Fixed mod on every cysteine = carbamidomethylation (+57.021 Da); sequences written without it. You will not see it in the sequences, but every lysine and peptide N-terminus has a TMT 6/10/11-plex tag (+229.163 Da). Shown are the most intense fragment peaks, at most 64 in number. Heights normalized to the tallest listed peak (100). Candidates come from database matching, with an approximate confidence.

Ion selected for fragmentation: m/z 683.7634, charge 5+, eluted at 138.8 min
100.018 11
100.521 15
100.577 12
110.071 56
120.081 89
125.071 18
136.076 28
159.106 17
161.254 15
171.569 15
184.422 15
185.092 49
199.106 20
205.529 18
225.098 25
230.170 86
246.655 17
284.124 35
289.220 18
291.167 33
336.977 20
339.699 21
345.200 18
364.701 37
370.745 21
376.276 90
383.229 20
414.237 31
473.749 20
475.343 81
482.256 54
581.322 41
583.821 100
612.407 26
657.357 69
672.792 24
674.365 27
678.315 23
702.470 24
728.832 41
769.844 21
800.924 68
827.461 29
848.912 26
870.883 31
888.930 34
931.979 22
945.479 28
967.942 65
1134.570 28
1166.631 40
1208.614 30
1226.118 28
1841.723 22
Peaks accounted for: 110.071: H immonium | 120.081: F immonium | 136.076: Y immonium | 230.170: intact tag | 291.167: b3^2+ | 345.200: b1 | 364.701: b4^2+ | 376.276: y1 | 414.237: b5^2+ | 475.343: y2 | 482.256: b2 | 581.322: b3 | 583.821: y8^2+ | 612.407: y3 | 657.357: y9^2+ | 827.461: b5 | 888.930: b14^2+ | 945.479: b15^2+ | 1166.631: y8
Peptide matches: {"DHVFVYFTDHGATGILVFPNDDLHVK": "fairly confident, 90%"}
PTMs: only the fixed ones; Chemical formula: C154[13C]8H238N36[15N]2O43; Calculated mass: 3413.7814 Da; Mass error: -0.2 ppm; Bond coverage: 12 of 25; Source protein: Legumain (LGMN, A0ABI7XKC3); Protein positions: 139-164

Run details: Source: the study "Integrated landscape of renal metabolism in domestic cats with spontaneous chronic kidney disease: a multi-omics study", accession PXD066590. Taxonomy: Felis catus. Conditions of this sample: material: kidney medulla. Peptides were generated by digestion with trypsin. Acquisition was done on Orbitrap Fusion Lumos.